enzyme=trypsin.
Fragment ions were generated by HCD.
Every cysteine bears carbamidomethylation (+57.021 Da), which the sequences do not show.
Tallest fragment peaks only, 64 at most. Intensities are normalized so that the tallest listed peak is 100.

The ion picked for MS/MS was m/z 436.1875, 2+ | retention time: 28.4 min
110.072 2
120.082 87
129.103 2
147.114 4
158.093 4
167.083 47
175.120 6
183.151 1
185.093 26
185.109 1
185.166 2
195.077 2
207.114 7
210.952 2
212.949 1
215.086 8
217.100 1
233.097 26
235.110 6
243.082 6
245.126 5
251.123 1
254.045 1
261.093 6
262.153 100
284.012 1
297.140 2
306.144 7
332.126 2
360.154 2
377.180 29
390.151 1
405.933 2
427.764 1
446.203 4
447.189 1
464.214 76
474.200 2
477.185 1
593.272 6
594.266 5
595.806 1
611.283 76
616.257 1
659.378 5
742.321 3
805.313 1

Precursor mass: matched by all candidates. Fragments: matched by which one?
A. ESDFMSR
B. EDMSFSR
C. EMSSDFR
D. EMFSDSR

Choice D, EMFSDSR.

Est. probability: 99%
Fragment assignments: y1 at 175.120 | y2 at 262.153 | y3 at 377.180 | y4 at 464.214 | y5 at 611.283 | y5^2+ at 306.144 | y6 at 742.321 | b2 at 261.093 | y1-NH3 at 158.093 | y2-NH3 at 245.126 | y3-NH3 at 360.154 | y4-H2O at 446.203 | y4-NH3 at 447.189 | y5-H2O at 593.272 | y5-H2O^2+ at 297.140 | b2-H2O at 243.082 | b3-H2O at 390.151 | b4-H2O at 477.185 | a2 at 233.097 | internal-FS-CO at 207.114 | internal-FS-H2O at 217.100 | internal-FS at 235.110 | imm F at 120.082